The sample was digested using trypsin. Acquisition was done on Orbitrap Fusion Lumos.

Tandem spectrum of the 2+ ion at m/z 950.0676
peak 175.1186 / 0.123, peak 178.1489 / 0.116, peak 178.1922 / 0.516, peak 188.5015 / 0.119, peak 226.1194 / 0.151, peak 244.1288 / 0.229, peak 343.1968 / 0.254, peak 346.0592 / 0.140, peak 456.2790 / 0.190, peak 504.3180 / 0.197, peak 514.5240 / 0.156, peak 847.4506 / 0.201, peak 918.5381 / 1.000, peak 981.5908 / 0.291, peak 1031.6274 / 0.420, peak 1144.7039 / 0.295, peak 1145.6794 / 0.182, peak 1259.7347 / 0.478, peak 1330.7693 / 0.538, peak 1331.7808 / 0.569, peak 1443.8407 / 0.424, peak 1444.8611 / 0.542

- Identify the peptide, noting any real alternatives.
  {"KDVILADLLPSLAVYLR": "99%"}

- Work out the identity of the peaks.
  918.54 = y8, 1331.78 = b13-H2O, 1330.77 = y12, 1259.73 = y11, 1443.84 = y13, 1031.63 = y9, 1144.70 = y10, 981.59 = b9, 343.20 = b3, 244.13 = b2, 456.28 = b4, 226.12 = b2-H2O, 175.12 = y1

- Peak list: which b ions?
  b2, b3, b4 and b9.

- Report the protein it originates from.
  Dehydrogenase/reductase SDR family member 7B (DHRS7B, Q6IAN0), residues 285 to 301.